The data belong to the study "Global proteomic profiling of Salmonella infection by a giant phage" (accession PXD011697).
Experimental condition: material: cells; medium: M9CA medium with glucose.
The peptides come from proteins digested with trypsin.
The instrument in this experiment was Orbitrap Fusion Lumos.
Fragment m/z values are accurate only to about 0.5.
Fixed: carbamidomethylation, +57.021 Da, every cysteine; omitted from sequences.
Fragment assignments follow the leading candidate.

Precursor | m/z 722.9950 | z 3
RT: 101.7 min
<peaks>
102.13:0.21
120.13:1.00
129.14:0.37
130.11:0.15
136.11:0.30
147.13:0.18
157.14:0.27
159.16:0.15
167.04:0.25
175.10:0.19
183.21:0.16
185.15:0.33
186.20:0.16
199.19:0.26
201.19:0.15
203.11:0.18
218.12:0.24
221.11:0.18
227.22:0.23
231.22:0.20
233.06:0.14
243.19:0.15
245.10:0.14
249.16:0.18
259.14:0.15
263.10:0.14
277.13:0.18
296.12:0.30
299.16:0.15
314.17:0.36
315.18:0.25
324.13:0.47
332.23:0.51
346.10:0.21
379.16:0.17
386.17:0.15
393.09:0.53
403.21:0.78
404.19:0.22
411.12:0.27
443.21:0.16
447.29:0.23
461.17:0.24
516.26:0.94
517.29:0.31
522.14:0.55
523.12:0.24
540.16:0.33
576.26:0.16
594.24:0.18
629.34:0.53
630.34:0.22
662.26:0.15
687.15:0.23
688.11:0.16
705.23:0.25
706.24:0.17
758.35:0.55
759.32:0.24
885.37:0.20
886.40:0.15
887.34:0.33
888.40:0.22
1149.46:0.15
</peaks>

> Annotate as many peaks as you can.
[(120.13, "Imm-F"), (129.14, "y1-H2O"), (147.13, "y1"), (218.12, "y2"), (296.12, "a3"), (314.17, "y3-H2O"), (324.13, "b3"), (332.23, "y3"), (386.17, "y4-NH3"), (393.09, "b4-H2O"), (403.21, "y4"), (404.19, "y4 isotope"), (411.12, "b4"), (516.26, "y5"), (517.29, "y5 isotope"), (522.14, "b5-H2O"), (540.16, "b5"), (629.34, "y6"), (630.34, "y6 isotope"), (687.15, "b6"), (705.23, "b12^2"), (758.35, "y7"), (759.32, "y7 isotope"), (887.34, "y8"), (888.40, "y8 isotope"), (1149.46, "y10")]

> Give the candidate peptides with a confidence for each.
[Gln->pyro-Glu]-QDPSEFTTEDFEEIIANAK
Confidence: confident
Not ruled out: none in contention

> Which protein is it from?
Uncharacterized protein (SPN3US_0135, G5DEM8), residues 30 to 48.

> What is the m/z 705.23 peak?
m/z 705.23 is identified as b12^2, representing the first 12 residues (QDPSEFTTEDFE), charge 2+.

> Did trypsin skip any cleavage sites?
It has none.

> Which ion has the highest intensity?
The identity of the m/z 120.13 peak is Imm-F: the immonium ion of phenylalanine.